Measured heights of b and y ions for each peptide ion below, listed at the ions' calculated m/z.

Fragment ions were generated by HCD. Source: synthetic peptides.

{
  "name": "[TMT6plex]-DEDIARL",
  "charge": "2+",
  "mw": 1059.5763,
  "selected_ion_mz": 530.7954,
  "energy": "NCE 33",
  "x": [345.1971, 359.2401, 465.2481, 472.3242, 589.2667, 702.3508, 716.3937, 773.3879],
  "intensity": [18, 18, 36, 82, 100, 27, 18, 18],
  "annotation": ["b1", "y3", "b6^2", "y4", "b3", "b4", "y6", "b5"]
}

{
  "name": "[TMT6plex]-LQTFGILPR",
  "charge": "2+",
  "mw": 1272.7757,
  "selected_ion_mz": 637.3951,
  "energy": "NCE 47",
  "x": [175.1190, 272.1717, 343.2543, 385.2558, 471.3128, 498.3398, 555.3613, 572.3605, 702.4297, 719.4290, 776.4504, 803.4774, 889.5345, 931.5359, 1002.6185],
  "intensity": [50, 59, 60, 12, 51, 5, 14, 47, 11, 30, 100, 8, 11, 9, 2],
  "annotation": ["y1", "y2", "b1", "y3", "b2", "y4", "y5", "b3", "y6", "b4", "b5", "y7", "b6", "y8", "b7"]
}

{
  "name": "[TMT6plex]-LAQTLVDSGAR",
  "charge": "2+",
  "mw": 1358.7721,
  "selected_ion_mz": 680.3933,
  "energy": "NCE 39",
  "x": [175.1190, 246.1561, 303.1775, 343.2543, 390.2096, 414.2914, 505.2365, 542.3500, 604.3049, 643.3976, 717.3890, 756.4817, 818.4366, 855.5501, 946.4952, 970.5771, 1017.5323, 1057.6091, 1114.6306],
  "intensity": [21, 2, 4, 27, 100, 17, 5, 18, 3, 19, 4, 17, 7, 7, 7, 24, 18, 1, 2],
  "annotation": ["y1", "y2", "y3", "b1", "y4", "b2", "y5", "b3", "y6", "b4", "y7", "b5", "y8", "b6", "y9", "b7", "y10", "b8", "b9"]
}

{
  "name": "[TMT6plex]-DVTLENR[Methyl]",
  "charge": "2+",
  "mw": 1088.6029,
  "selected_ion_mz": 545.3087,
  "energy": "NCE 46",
  "x": [189.1346, 303.1775, 345.1971, 432.2201, 444.2656, 545.3042, 646.3519, 658.3973, 745.4203, 787.4399, 901.4828],
  "intensity": [82, 64, 88, 6, 49, 100, 8, 24, 22, 10, 2],
  "annotation": ["y1", "y2", "b1", "y3", "b2", "y4", "y5", "b4", "y6", "b5", "b6"]
}

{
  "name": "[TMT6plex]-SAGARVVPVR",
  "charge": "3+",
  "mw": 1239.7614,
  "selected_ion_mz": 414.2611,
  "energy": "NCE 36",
  "x": [175.1190, 186.1237, 274.1874, 317.2022, 336.7032, 371.2401, 386.2374, 388.2393, 435.7716, 445.2608, 462.7905, 470.3085, 484.2979, 516.2979, 533.8322, 569.3770],
  "intensity": [93, 10, 3, 6, 48, 69, 33, 11, 100, 28, 13, 39, 22, 21, 37, 38],
  "annotation": ["y1", "y3^2", "y2", "b1", "b5^2", "y3", "b6^2", "b2", "b7^2", "b3", "y9^2", "y4", "b8^2", "b4", "b9^2", "y5"]
}

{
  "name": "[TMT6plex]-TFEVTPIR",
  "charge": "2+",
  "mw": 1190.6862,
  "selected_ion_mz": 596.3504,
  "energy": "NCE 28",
  "x": [175.1190, 331.2179, 385.2558, 478.2863, 486.3035, 585.3719, 607.3289, 706.3973, 714.4145, 807.4450, 861.4828, 1017.5818],
  "intensity": [100, 30, 15, 8, 7, 31, 35, 19, 5, 38, 16, 22],
  "annotation": ["y1", "b1", "y3", "b2", "y4", "y5", "b3", "b4", "y6", "b5", "y7", "b7"]
}

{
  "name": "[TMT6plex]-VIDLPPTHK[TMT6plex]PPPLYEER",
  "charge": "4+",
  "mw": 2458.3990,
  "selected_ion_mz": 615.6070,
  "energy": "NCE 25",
  "x": [175.1190, 304.1616, 329.2386, 403.7058, 442.3227, 452.2322, 487.3061, 498.9471, 500.7585, 519.6570, 551.8265, 552.0079, 557.3496, 564.9805, 597.3315, 622.0535, 635.0261, 670.4337, 679.3875, 719.4222, 730.4555, 747.9169, 767.4865, 798.4408, 806.4043, 846.9672, 895.4935, 903.4570, 965.5869, 1000.5098],
  "intensity": [5, 13, 2, 5, 2, 7, 92, 7, 66, 9, 11, 2, 100, 6, 66, 2, 94, 64, 21, 10, 53, 14, 3, 10, 8, 47, 6, 6, 3, 40],
  "annotation": ["y1", "y2", "b1", "y6^2", "b2", "y7^2", "b9^3", "y10^3", "y8^2", "b10^3", "b8^2", "b11^3", "b3", "y12^3", "y13^3", "b13^3", "y14^3", "b4", "y9^2", "b15^3", "b9^2", "y10^2", "b5", "y11^2", "y6", "y12^2", "y13^2", "y7", "b7", "y8"]
}

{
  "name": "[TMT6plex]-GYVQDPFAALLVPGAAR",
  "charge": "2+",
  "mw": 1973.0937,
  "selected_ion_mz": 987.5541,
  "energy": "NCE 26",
  "x": [175.1190, 287.1917, 450.2550, 471.2674, 549.3234, 570.3358, 677.3820, 683.4199, 792.4089, 796.5040, 867.5411, 938.5782, 1036.5302, 1107.5673, 1178.6044, 1182.6993, 1291.6884, 1297.7263, 1404.7725, 1425.7849, 1503.8409, 1524.8533],
  "intensity": [5, 3, 8, 33, 13, 7, 10, 4, 100, 3, 4, 3, 2, 3, 3, 79, 3, 7, 6, 7, 17, 4],
  "annotation": ["y1", "b1", "b2", "y5", "b3", "y6", "b4", "y7", "b5", "y8", "y9", "y10", "b7", "b8", "b9", "y12", "b10", "y13", "b11", "y14", "b12", "y15"]
}

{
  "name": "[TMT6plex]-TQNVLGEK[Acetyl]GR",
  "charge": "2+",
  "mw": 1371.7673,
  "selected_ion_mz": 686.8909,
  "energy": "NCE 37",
  "x": [175.1190, 232.1404, 331.2179, 402.2459, 459.2765, 531.2885, 573.3194, 588.3100, 672.3878, 701.3940, 785.4719, 800.4625, 842.4933, 914.5054, 971.5359, 1042.5640, 1198.6630],
  "intensity": [88, 23, 82, 100, 46, 6, 84, 43, 82, 41, 35, 16, 19, 15, 27, 14, 16],
  "annotation": ["y1", "y2", "b1", "y3", "b2", "y4", "b3", "y5", "b4", "y6", "b5", "y7", "b6", "y8", "b7", "y9", "b9"]
}